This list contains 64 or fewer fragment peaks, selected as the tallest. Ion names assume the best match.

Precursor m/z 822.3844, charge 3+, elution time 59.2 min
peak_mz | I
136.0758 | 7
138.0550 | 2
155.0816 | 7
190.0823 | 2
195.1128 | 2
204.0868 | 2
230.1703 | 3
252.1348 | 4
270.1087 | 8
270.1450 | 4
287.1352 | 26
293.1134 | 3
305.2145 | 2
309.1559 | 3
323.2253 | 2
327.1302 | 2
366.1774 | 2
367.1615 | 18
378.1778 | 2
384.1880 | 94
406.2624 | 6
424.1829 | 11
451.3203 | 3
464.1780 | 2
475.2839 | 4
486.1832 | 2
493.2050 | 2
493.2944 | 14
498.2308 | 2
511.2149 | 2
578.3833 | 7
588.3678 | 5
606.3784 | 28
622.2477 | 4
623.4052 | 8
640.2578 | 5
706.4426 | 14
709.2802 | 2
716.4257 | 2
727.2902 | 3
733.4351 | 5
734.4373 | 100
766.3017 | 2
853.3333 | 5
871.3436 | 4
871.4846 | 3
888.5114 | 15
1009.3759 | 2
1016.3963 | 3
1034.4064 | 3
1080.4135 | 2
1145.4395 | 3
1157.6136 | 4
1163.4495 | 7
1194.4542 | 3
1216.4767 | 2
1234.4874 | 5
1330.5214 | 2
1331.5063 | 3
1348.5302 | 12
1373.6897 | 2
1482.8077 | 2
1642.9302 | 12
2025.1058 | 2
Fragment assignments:
190.0823,y2 +GN
287.1352,y3 +P
384.1880,y4 +P
498.2308,y5 +N
406.2624,b1 +[TMTpro]-T
493.2944,b2 +S
606.3784,b3 +L
734.4373,b4 +Q
888.5114,b6 +PG
1157.6136,b9 +PGD
1373.6897,b11 +SE
270.1087,y3-NH3
366.1774,y4-H2O
367.1615,y4-NH3
475.2839,b2-H2O
588.3678,b3-H2O
716.4257,b4-H2O
871.4846,b6-NH3
578.3833,a3
706.4426,a4
155.0816,internal-PG
195.1128,internal-PP
252.1348,internal-PGP
293.1134,internal-YE
309.1559,internal-NPP
327.1302,internal-GPGD
424.1829,internal-PGPGD
486.1832,internal-PGDSE
511.2149,internal-PGPGDS
136.0758,imm Y
305.2145,intact tag
Likeliest peptide: [TMTpro]-TSLQPGPGDSESGSYEANPPGN (0.99)
Modified residues: a TMTpro tag on the N-terminus | Elemental formula: C97[13C]7H158N26[15N]2O41 | Theoretical neutral mass: 2464.1315 Da | Mass error: -0.0 ppm | Share of listed intensity explained: 77% | Bonds covered: 11 of 21 | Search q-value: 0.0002 | Observed mass: 2464.131 Da | Order not shown by the fragments: P5-G6, P7-D9, S10-E11, S12-A17, G21-N22

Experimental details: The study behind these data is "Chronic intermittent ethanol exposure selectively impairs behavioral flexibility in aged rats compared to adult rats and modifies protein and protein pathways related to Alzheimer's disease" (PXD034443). Derived from Rattus norvegicus. Experimental condition: material: hippocampus; time: young adult (8 weeks old at start); tmt mix: ethanol gavage and water gavage rats; fraction: 10. Digestion enzyme: trypsin. The instrument in this experiment was Q Exactive HF.